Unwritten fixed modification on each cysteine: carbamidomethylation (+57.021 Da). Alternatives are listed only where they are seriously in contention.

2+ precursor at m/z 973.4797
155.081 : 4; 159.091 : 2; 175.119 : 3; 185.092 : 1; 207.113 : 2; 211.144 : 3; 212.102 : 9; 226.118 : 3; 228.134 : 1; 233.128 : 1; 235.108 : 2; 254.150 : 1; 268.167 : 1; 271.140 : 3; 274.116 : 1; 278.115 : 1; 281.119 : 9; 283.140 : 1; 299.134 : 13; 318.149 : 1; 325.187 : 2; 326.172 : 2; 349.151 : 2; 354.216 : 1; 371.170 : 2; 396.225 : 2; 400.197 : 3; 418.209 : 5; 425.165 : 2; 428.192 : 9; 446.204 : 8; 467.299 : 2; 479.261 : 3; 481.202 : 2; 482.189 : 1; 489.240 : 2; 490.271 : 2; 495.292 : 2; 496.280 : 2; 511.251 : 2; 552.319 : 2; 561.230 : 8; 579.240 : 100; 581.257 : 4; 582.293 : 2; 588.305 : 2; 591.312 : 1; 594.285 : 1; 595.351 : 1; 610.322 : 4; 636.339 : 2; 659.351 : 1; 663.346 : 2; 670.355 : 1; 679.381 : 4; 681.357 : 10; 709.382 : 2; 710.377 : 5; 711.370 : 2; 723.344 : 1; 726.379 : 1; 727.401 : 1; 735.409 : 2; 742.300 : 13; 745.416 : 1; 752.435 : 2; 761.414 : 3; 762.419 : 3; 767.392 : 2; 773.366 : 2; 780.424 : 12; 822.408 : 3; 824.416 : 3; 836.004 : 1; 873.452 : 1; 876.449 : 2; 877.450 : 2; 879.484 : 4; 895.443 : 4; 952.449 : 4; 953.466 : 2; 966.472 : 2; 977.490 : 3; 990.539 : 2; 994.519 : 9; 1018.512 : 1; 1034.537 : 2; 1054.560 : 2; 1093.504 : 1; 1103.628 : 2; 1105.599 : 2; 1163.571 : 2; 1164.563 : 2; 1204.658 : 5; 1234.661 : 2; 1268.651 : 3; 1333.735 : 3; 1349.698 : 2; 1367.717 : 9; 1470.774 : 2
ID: VAGGPLGEVVDPLYPGGSFD
Certainty: confident, 99%
Modified residues: none; Chemical formula: C89H132N20O29; Theoretical neutral mass: 1944.9469 Da; Precursor mass error: -1.1 ppm; Precursor neutral mass: 1944.945 Da
Marked peaks:
int(GP): 155.081
int(SF-CO): 207.113
int(PL): 211.144
int(GGP): 212.102
b3: 228.134
int(SF): 235.108
int(GPL): 268.167
int(AGGP): 283.140
int(PGGS): 299.134
int(GGPL): 325.187
int(DPL): 326.172
int(GGSF): 349.151
y4: 425.165
int(PGGSF): 446.204
a6: 467.299
y5: 482.189
b6: 495.292
int(PLGEV): 496.280
b7: 552.319
y6-H2O: 561.230
y6: 579.240
b8-H2O: 663.346
b8: 681.357
y7: 742.300
a9: 752.435
b9-H2O: 762.419
b9: 780.424
b10: 879.484
y9: 952.449
b11: 994.519
b13: 1204.658
b14-H2O: 1349.698
b14: 1367.717

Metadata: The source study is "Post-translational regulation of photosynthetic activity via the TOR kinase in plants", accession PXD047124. The sample was obtained from Nicotiana benthamiana. Recorded for this sample: material: leaf; treatment: biotin labelling; time: 30 min; extract: streptavidin enrichment of biotinylated proteins. Digested with trypsin. These are HCD spectra acquired on Q Exactive.